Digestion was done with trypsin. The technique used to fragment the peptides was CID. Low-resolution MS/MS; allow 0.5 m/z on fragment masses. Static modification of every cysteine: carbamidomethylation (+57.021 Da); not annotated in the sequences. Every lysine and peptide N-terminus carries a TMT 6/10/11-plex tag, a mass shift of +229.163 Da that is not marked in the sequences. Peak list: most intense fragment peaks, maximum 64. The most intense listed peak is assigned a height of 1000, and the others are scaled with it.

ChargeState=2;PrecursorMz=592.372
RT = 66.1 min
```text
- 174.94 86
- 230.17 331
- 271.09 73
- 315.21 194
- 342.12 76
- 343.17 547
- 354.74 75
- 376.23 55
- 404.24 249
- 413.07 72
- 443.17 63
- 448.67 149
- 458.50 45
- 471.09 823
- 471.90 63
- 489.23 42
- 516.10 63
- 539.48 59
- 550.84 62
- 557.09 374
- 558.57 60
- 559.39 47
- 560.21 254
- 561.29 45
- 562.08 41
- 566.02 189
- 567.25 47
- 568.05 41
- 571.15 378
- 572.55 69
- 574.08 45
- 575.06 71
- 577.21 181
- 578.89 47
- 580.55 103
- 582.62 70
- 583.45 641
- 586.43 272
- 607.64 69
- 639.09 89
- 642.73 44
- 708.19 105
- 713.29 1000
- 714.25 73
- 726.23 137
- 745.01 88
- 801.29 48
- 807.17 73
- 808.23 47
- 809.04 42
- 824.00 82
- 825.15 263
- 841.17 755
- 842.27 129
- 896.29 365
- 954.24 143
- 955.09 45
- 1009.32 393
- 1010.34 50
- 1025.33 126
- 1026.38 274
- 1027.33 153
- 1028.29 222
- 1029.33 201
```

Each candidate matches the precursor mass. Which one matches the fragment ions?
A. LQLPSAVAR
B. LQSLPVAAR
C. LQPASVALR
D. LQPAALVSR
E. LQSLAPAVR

C, which is LQPASVALR.

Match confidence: very high, 99%
Ion assignments:
y1 174.94
y2-17 271.09
a1 315.21
y3-17 342.12
b1 343.17
a2 443.17
b2 471.09
b2 isotope 471.90
p-18^2 583.45
b4 639.09
b5-18 708.19
y7 713.29
y7 isotope 714.25
b5 726.23
b6-18 807.17
b6 825.15
y8 841.17
y8 isotope 842.27
b7 896.29
b8 1009.32
b8 isotope 1010.34